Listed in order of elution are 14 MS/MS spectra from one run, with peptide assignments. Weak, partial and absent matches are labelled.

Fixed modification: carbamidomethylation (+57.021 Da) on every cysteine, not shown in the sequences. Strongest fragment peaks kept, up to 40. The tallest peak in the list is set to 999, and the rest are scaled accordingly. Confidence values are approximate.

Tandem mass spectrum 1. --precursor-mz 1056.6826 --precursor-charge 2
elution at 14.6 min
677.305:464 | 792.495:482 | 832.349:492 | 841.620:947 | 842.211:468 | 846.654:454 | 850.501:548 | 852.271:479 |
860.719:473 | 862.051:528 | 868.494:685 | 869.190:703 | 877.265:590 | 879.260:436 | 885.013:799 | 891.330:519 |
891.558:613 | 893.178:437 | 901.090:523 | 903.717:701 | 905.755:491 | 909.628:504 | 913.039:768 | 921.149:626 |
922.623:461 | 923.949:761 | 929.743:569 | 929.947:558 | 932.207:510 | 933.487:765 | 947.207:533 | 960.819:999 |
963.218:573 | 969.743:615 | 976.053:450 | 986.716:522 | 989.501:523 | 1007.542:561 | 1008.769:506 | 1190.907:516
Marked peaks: no ion series assigned
What it could be: unassigned

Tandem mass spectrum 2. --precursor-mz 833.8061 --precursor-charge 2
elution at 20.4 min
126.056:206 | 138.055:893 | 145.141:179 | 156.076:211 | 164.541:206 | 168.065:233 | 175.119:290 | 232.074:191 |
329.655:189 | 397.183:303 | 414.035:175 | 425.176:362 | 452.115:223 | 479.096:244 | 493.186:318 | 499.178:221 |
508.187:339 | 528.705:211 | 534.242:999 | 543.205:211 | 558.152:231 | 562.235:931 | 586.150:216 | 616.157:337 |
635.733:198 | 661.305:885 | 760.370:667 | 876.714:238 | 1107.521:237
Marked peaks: no ion series assigned
What it could be: unknown

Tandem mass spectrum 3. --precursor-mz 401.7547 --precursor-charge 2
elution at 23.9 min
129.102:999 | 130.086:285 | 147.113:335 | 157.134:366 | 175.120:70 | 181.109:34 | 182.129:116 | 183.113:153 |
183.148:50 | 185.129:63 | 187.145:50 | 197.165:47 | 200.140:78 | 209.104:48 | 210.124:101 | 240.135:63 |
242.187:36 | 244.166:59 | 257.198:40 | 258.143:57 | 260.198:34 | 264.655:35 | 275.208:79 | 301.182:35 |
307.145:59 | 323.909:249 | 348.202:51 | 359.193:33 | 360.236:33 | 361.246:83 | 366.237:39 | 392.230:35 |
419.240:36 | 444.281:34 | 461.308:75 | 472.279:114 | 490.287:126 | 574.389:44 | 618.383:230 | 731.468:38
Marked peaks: 147.113 y1 +K, 260.198 y2 +I, 361.246 y3 +T, 490.287 y4 +E, 618.383 y5 +K, 731.468 y6 +L, 366.237 y6²⁺, 185.129 b2 +AL, 129.102 y1-H2O, 130.086 y1-NH3, 242.187 y2-H2O, 472.279 y4-H2O, 301.182 y5-NH3²⁺, 157.134 a2, 359.193 int. KET
What it could be:
1. ALKETIK	high
Matched intensity: 62%
Taxon: Treponema denticola
Residues whose order the peaks leave open: none

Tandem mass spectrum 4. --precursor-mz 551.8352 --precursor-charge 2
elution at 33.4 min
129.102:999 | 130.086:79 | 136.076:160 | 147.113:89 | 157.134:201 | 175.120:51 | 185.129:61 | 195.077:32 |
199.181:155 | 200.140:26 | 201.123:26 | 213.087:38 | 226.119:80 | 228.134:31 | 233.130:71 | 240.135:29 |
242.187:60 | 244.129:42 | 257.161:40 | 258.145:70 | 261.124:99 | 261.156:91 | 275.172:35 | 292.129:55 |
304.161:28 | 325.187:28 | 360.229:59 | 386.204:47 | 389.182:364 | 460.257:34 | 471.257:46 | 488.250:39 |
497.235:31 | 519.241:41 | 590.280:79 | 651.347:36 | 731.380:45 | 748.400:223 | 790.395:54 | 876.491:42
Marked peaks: 147.113 y1 +K, 261.156 y2 +N, 651.347 y5 +YQV, 748.400 y6 +P, 876.491 y7 +K, 129.102 y1-H2O, 130.086 y1-NH3, 244.129 y2-NH3, 471.257 y4-NH3, 731.380 y6-NH3, 199.181 a2, 389.182 int. PYQ, 488.250 int. PYQV, 136.076 Y immonium
What it could be:
1. LLKPYQVNK	high
Matched intensity: 63%
Taxon: Treponema denticola
Residues whose order the peaks leave open: Y5-V7

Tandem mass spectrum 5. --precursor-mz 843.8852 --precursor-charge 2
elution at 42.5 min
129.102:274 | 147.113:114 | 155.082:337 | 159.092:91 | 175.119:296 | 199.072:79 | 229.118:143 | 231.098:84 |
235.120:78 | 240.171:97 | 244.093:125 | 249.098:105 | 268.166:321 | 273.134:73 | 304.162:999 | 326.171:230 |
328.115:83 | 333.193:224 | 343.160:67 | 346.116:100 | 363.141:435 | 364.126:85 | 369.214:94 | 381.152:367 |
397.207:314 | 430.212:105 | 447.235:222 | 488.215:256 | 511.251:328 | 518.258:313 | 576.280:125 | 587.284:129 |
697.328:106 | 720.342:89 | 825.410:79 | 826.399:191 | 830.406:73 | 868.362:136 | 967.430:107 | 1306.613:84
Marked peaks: 720.342 y6, 1306.613 y11, 244.093 b2 +NE, 381.152 b3 +H, 868.362 b7, 967.430 b8 +V, 229.118 y2-H2O, 363.141 b3-H2O, 364.126 b3-NH3, 343.160 int. NEV, 488.215 int. PFNE, 587.284 int. PFNEV
What it could be:
1. NEHPFNEVKDTEEV	fairly high
Matched intensity: 27%
Taxon: Treponema denticola
Residues whose order the peaks leave open: N1-E2, P4-E7, K9-V14

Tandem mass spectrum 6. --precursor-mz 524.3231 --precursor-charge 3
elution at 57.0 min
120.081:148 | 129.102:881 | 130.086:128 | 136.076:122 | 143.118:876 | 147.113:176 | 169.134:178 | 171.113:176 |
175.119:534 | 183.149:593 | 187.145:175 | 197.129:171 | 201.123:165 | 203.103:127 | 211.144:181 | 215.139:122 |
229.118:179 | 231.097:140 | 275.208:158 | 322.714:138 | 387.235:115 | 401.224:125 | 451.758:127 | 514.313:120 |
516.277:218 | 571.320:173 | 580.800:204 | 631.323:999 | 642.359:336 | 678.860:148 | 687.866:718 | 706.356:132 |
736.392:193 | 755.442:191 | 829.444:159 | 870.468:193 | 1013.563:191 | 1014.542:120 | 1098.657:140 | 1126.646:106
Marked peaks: 147.113 y1 +K, 275.208 y2 +K, 171.113 b2 +GI, 129.102 y1-H2O, 130.086 y1-NH3, 143.118 a2
What it could be:
1. GITLTRDELIALKK	low

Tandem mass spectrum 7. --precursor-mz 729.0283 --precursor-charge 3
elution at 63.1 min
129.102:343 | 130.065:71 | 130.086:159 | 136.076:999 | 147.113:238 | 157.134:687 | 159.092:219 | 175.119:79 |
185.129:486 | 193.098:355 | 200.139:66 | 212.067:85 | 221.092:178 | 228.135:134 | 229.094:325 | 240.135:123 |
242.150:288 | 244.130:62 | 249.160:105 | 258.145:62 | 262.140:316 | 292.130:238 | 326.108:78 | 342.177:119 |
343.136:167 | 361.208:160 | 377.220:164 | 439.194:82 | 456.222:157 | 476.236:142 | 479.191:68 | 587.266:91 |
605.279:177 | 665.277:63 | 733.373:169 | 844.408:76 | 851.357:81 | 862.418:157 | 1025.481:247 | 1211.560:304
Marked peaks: no ion series assigned
What it could be: not identified

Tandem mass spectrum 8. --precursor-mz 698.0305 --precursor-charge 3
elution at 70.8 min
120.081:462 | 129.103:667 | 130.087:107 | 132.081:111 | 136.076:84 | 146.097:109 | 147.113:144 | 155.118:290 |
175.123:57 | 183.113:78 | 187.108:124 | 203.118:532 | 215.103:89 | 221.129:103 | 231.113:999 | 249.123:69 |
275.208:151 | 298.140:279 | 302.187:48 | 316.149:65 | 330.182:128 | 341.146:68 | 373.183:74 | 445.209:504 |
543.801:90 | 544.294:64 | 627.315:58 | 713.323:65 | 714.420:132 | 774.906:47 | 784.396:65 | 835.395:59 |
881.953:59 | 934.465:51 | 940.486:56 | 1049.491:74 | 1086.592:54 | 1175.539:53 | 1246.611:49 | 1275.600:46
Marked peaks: no ion series assigned
What it could be: unassigned

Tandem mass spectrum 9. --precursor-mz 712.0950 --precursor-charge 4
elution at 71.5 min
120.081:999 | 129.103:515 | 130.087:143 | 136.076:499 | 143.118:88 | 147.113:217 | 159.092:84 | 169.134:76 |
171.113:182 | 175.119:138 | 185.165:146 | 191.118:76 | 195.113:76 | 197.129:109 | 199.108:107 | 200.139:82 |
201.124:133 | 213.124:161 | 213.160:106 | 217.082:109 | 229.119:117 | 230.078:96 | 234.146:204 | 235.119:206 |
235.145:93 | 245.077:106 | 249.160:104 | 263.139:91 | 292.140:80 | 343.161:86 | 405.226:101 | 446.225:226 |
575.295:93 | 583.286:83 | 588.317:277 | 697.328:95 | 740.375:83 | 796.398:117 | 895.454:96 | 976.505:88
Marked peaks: no ion series assigned
What it could be: not identified

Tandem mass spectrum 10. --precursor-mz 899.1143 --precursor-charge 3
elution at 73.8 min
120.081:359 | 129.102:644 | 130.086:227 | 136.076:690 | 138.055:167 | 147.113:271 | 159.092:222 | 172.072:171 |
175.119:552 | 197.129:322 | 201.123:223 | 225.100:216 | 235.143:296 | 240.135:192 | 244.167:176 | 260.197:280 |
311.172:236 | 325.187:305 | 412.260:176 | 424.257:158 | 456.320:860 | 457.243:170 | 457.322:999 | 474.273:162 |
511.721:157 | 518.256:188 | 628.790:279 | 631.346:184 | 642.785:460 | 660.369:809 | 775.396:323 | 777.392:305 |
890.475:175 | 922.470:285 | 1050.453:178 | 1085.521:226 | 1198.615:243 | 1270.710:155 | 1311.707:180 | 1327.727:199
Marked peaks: no ion series assigned
What it could be: no peptide assigned

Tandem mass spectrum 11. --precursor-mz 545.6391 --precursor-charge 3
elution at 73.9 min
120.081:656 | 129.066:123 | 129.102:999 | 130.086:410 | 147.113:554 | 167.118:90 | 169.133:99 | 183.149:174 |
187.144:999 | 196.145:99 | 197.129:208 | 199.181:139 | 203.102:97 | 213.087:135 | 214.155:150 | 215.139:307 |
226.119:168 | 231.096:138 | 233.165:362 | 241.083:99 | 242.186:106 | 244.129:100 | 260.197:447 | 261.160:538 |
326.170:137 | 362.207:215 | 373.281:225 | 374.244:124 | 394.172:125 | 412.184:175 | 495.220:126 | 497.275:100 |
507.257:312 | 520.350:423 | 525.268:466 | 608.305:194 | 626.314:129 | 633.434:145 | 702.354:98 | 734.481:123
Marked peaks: 147.113 y1 +K, 260.197 y2 +L, 373.281 y3 +L, 187.144 y3²⁺, 520.350 y4 +F, 633.434 y5 +I, 734.481 y6 +T, 129.102 y1-H2O, 130.086 y1-NH3, 242.186 y2-H2O, 412.184 b4-H2O, 525.268 b5-H2O, 626.314 b6-H2O, 197.129 int. LT-H2O, 203.102 int. ET-CO, 213.087 int. ET-H2O, 215.139 int. LT, 231.096 int. ET, 233.165 int. IF-CO, 244.129 int. DK, 261.160 int. IF, 362.207 int. TIF, 374.244 int. IFL, 120.081 F immonium
What it could be:
1. EGDKLTQETIFLLK	fairly high
Matched intensity: 78%
Taxon: Treponema denticola
Residues whose order the peaks leave open: E1-E8

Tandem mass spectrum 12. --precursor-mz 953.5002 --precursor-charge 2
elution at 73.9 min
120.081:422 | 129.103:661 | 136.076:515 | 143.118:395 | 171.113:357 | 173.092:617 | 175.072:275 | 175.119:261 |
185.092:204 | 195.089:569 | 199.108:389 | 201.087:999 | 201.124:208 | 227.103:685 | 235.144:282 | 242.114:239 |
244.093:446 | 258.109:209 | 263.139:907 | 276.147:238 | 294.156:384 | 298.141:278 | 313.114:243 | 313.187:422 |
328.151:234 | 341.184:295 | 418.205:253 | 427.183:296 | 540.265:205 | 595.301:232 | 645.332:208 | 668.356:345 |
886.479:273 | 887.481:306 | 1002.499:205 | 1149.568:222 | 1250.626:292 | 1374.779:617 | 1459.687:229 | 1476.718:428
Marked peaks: no ion series assigned
What it could be: no peptide assigned

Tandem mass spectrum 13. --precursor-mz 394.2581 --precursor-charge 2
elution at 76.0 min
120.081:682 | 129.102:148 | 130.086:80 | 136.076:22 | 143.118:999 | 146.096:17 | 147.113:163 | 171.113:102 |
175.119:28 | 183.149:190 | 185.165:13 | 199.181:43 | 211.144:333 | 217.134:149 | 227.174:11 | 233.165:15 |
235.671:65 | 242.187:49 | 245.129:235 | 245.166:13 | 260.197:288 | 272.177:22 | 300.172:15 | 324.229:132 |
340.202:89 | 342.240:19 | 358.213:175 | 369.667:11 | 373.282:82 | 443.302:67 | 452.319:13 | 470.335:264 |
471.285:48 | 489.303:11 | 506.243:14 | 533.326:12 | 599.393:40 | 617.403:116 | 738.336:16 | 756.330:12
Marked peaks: 147.113 y1 +K, 260.197 y2 +L, 373.282 y3 +L, 470.335 y4 +P, 235.671 y4²⁺, 617.403 y5 +F, 171.113 b2 +GI, 129.102 y1-H2O, 130.086 y1-NH3, 242.187 y2-H2O, 300.172 b3-H2O, 143.118 a2, 183.149 int. PL-CO, 199.181 int. LL-CO, 211.144 int. PL, 217.134 int. FP-CO, 227.174 int. LL, 245.129 int. FP, 324.229 int. PLL, 358.213 int. IFP, 120.081 F immonium
What it could be:
1. GIFPLLK	fairly high
Matched intensity: 90%
Taxon: Treponema denticola
Residues whose order the peaks leave open: G1-I2

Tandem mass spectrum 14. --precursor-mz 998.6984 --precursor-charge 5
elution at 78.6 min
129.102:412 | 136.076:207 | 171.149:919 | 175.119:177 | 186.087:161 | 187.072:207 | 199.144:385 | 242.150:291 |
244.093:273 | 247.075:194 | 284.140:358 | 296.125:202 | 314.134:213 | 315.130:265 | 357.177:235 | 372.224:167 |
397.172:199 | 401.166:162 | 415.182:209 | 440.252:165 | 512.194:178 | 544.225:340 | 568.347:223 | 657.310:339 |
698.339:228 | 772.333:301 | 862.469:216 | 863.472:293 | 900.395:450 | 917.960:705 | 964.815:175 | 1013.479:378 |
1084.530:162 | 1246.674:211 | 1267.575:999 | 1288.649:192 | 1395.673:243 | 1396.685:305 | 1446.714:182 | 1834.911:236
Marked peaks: no ion series assigned
What it could be: unknown

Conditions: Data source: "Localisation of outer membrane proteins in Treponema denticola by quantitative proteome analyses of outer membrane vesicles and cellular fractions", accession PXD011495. Sample species: Treponema denticola ATCC 35405. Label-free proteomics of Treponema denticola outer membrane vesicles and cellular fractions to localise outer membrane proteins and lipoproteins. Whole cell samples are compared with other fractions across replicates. Experimental condition: strain: ATCC 35405. Proteins were digested with trypsin. Instrument: Q Exactive, HCD.